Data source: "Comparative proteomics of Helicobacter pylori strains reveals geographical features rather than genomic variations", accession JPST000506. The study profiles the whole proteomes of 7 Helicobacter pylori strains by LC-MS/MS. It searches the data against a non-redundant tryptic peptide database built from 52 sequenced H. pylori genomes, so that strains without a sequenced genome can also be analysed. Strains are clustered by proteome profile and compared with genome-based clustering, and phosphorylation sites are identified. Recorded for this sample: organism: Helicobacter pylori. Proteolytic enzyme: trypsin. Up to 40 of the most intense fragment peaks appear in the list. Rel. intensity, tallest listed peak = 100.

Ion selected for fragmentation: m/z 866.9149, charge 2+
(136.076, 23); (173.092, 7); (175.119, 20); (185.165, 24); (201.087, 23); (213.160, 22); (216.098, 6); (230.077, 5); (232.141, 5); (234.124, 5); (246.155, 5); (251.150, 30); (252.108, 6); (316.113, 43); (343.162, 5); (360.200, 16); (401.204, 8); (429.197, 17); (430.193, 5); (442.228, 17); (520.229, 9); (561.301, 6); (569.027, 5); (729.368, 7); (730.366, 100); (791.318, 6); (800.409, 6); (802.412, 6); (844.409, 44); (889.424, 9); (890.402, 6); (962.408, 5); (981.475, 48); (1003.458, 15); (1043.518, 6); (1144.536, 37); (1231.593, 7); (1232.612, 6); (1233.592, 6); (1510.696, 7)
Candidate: VLNDFYHNPIC[+57.0215]GAGR
Match confidence: 99%
PTMs: carbamidomethylation on C11; Monoisotopic mass: 1731.8151 Da; Error: +0.1 ppm; Share of listed intensity explained: 64%; Backbone bonds with an ion: 10 of 14; Measured neutral mass: 1731.815 Da
Annotation: 136.076 imm Y, 175.119 y1, 185.165 a2, 213.160 b2, 230.077 int(ND), 232.141 y2, 252.108 int(HN), 343.162 int(LND), 360.200 y4, 442.228 b4, 520.229 y5, 730.366 y7, 844.409 y8, 889.424 b7, 981.475 y9, 1003.458 b8, 1144.536 y10